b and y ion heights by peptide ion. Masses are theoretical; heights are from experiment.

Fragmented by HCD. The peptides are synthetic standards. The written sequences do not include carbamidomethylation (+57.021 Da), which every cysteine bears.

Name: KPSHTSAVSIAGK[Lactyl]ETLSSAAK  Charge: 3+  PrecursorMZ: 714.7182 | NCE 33
[147.113,60] [y1]
[218.150,18] [y2]
[226.155,12] [b2]
[289.187,15] [y3]
[355.185,23] [b7++]
[376.219,21] [y4]
[404.719,20] [b8++]
[448.235,40] [b9++]
[463.251,47] [y5]
[540.296,19] [b11++]
[576.335,22] [y6]
[677.383,48] [y7]
[709.363,30] [b7]
[806.425,73] [y8]
[808.431,37] [b8]
[895.463,42] [b9]
[1008.547,37] [b10]
[1063.563,100] [y10]
[1134.600,69] [y11]
[1136.606,22] [b12]

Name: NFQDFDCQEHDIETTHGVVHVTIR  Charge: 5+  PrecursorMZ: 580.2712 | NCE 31
[195.129,1] [y3++]
[242.154,5] [y6+++]
[244.663,3] [y4++]
[262.119,40] [b2]
[288.203,11] [y2]
[313.193,16] [y5++]
[339.870,16] [y9+++]
[362.727,9] [y6++]
[373.552,9] [y10+++]
[389.251,50] [y3]
[390.177,19] [b3]
[407.235,4] [y11+++]
[440.772,31] [y8++]
[450.249,9] [y12+++]
[487.944,2] [y13+++]
[488.319,66] [y4]
[505.204,1] [b4]
[509.301,45] [y9++]
[526.286,9] [y14+++]
[559.825,40] [y10++]
[571.973,8] [y15+++]
[610.349,27] [y11++]
[614.987,8] [y16+++]
[625.378,35] [y5]
[657.673,8] [y17+++]
[674.870,24] [y12++]
[711.016,45] [y18+++]
[724.446,38] [y6]
[731.412,14] [y13++]
[749.359,100] [y19+++]
[758.324,4] [b19+++]
[788.926,11] [y14++]
[798.382,20] [y20+++]
[823.515,10] [y7]
[836.724,17] [y21+++]
[857.455,16] [y15++]
[880.536,48] [y8]
[921.977,7] [y16++]
[986.006,4] [y17++]
[1017.595,3] [y9]
[1087.448,1] [b18++]
[1123.535,2] [y19++]
[1184.431,1] [b9]
[1219.691,1] [y11]

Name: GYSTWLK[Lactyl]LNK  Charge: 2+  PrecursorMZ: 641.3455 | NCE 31
[147.113,60] [y1]
[221.092,100] [b2]
[261.156,92] [y2]
[308.124,20] [b3]
[374.240,64] [y3]
[437.263,12] [y6++]
[487.787,7] [y7++]
[574.356,77] [y4]
[687.440,95] [y5]
[873.519,74] [y6]
[908.451,3] [b7]
[974.567,41] [y7]
[1061.599,37] [y8]
[1135.578,18] [b9]

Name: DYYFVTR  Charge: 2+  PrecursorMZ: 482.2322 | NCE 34
[175.119,35] [y1]
[276.167,10] [y2]
[279.098,16] [b2]
[375.235,31] [y3]
[442.161,2] [b3]
[522.303,81] [y4]
[685.367,100] [y5]
[848.430,1] [y6]

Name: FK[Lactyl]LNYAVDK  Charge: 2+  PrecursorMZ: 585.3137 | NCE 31
[147.113,100] [y1]
[262.140,19] [y2]
[298.158,4] [y5++]
[348.192,30] [b2]
[361.208,6] [y3]
[432.245,10] [y4]
[461.276,4] [b3]
[511.779,5] [y8++]
[595.309,11] [y5]
[709.352,15] [y6]
[738.382,1] [b5]
[809.419,1] [b6]
[822.436,46] [y7]
[908.488,1] [b7]
[1022.552,8] [y8]
[1023.515,2] [b8]

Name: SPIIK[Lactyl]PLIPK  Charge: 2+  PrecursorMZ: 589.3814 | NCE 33
[147.113,16] [y1]
[185.092,38] [b2]
[244.166,100] [y2]
[298.176,41] [b3]
[306.192,1] [b5++]
[354.718,5] [b6++]
[357.250,8] [y3]
[411.260,35] [b4]
[440.797,6] [y7++]
[497.339,2] [y8++]
[545.865,11] [y9++]
[567.386,49] [y5]
[611.376,21] [b5]
[708.429,1] [b6]
[767.503,35] [y6]
[821.513,7] [b7]
[880.587,40] [y7]
[934.597,5] [b8]
[993.671,23] [y8]